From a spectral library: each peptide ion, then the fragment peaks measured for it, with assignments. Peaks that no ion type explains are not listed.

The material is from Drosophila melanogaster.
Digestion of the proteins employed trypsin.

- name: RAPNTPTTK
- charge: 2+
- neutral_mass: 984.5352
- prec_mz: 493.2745
#M/Z,Intensity,assignment
129.102,70,y_1-H2O
130.086,52,y_1-NH3
147.113,75,y_1
230.151,18,y_2-H2O
248.162,53,y_2
411.219,13,b_8-H2O^2
439.245,19,b_4
446.264,30,y_4
484.271,47,precursor-H2O^2
512.296,26,a_5
522.279,15,b_5-H2O
540.293,100,b_5
710.400,34,a_7
720.387,26,b_7-H2O
738.395,64,b_7
758.406,13,y_7
811.442,14,y_8-H2O
839.446,17,b_8
Certainty: 0.99

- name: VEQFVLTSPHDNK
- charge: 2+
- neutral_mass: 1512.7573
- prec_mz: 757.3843
#M/Z,Intensity,assignment
110.073,13,imm(H)
120.082,13,imm(F)
129.104,12,y_1-H2O
201.126,34,a_2
229.122,41,b_2
240.101,12,EQ-H2O internal
247.149,12,FV internal
248.144,19,QF-CO internal
253.097,13,HD internal
258.112,22,EQ internal
261.162,33,y_2
276.138,21,QF internal
357.183,68,b_3
375.208,19,QFV internal
376.189,16,y_3
387.173,14,EQF-H2O internal
405.186,11,EQF internal
476.258,13,a_4
504.254,33,b_4
513.250,21,y_4
592.293,15,y_5-H2O
593.279,11,y_5-NH3
610.304,100,y_5
697.336,37,y_6
798.386,66,y_7
893.460,12,y_8-H2O
911.471,94,y_8
1010.541,60,y_9
1157.612,39,y_10
Certainty: 0.99

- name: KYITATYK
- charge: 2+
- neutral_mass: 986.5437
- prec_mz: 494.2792
#M/Z,Intensity,assignment
129.104,100,y_1-H2O
130.088,14,y_1-NH3
136.077,29,imm(Y)
147.114,23,y_1
249.163,8,YI-CO internal
256.132,7,TAT-H2O internal
274.146,5,TAT internal
274.156,5,b_2-H2O
275.143,13,b_2-NH3
277.158,7,YI internal
292.169,12,b_2
310.180,28,y_2
378.208,5,YIT internal
405.255,5,b_3
411.230,24,y_3
437.209,4,TATY internal
464.257,5,y_4-H2O
482.268,16,y_4
485.773,15,precursor-NH3^2
565.305,6,y_5-H2O
577.342,4,b_5
583.317,42,y_5
660.381,6,b_6-H2O
678.390,12,b_6
696.402,70,y_6
841.457,9,b_7
859.467,72,y_7
Certainty: 0.99

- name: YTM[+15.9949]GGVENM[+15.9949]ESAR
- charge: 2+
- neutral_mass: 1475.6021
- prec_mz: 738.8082
#M/Z,Intensity,assignment
136.076,63,imm(Y)
175.119,29,y_1
237.124,46,a_2
247.108,21,b_2-H2O
607.254,28,b_6-H2O
648.267,86,y_12-H2O^2
723.312,34,y_6
788.358,55,y_7-CH4SO
852.356,56,y_7
944.446,26,y_9-CH4SO
951.428,29,y_8
1001.465,90,y_10-CH4SO
1008.439,33,y_9
1065.468,100,y_10
Certainty: 0.99

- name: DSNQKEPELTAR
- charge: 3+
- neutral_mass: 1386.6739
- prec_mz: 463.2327
#M/Z,Intensity,assignment
175.072,38,a_2
175.119,100,y_1
347.205,59,y_3
460.290,58,y_4
589.334,19,y_5
686.383,75,y_6
815.428,22,y_7
Certainty: 0.99